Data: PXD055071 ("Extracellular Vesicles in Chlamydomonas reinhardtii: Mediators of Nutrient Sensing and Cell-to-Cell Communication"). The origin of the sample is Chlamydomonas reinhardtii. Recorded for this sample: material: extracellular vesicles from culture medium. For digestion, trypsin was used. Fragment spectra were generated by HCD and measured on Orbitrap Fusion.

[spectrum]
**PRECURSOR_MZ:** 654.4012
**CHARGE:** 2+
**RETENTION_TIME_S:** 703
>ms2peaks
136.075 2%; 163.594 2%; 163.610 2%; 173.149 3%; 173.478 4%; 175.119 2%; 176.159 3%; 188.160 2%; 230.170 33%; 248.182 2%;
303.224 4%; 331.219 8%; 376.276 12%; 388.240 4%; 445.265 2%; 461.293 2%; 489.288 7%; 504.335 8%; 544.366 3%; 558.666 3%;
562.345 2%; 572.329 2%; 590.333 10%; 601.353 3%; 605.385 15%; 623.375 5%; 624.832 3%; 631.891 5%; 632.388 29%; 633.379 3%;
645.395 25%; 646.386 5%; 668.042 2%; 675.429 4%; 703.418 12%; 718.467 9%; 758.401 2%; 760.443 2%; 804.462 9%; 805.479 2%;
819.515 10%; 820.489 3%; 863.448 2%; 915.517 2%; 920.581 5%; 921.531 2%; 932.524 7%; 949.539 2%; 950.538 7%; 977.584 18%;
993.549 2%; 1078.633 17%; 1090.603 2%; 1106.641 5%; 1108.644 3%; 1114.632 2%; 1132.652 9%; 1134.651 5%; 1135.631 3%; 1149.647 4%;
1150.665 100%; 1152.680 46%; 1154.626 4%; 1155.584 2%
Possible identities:
- (+229.16)-TGTTLTQK(+229.16) - 99%
Calculated monoisotopic mass: 1306.7862 Da
Share of listed intensity explained: 38%
Backbone bonds with an ion: 7 of 7
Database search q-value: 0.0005
Measured neutral mass: 1306.788 Da
Identified fragments: y1 376.276 | y2 504.335 | y3 605.385 | y4 718.467 | y5 819.515 | y7 977.584 | b1 331.219 | b2 388.240 | b3 489.288 | b4 590.333 | b5 703.418 | b6 804.462 | b7 932.524 | b4-H2O 572.329 | a1 303.224 | a3 461.293 | a5 675.429 | p-H2O^2 645.395 | whole tag 230.170